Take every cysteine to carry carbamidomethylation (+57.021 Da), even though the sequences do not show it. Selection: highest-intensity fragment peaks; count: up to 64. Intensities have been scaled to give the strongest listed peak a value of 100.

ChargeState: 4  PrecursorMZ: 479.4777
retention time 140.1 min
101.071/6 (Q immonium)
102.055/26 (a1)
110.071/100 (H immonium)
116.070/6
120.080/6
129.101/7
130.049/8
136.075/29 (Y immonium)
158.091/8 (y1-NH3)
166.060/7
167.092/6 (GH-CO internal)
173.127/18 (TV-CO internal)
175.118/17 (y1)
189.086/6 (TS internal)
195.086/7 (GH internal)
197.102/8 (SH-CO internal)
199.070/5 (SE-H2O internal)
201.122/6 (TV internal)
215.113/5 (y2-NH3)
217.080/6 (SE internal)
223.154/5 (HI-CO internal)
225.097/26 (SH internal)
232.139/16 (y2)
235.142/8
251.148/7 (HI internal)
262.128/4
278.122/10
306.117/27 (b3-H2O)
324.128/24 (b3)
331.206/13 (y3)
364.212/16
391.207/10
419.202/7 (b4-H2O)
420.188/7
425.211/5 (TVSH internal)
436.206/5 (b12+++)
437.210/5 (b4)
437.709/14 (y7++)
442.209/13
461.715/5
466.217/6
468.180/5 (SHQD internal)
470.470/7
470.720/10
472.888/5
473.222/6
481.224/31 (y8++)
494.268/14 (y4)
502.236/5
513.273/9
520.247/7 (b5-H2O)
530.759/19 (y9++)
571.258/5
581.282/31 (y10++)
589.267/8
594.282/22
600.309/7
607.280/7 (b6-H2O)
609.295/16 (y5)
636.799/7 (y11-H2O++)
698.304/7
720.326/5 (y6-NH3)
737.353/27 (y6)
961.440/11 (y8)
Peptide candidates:
* EGHITSETVSHQDYVGR	very strong
Modified residues: none; Elemental formula: C80H123N25O30; Calculated mass: 1913.8868 Da; Matched intensity: 74%; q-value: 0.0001; Observed mass: 1913.882 Da; Order not fixed by the main ion series: E1-H3, T5-E7

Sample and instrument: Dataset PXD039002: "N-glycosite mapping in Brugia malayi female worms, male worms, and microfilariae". The biological material was derived from Brugia malayi. Recorded for this sample: material: whole worms; time: adult male; treatment: PNGase F deglycosylation in 18O water; extract: total tryptic peptides (no enrichment). Protease used: trypsin. The spectra were recorded on Q Exactive.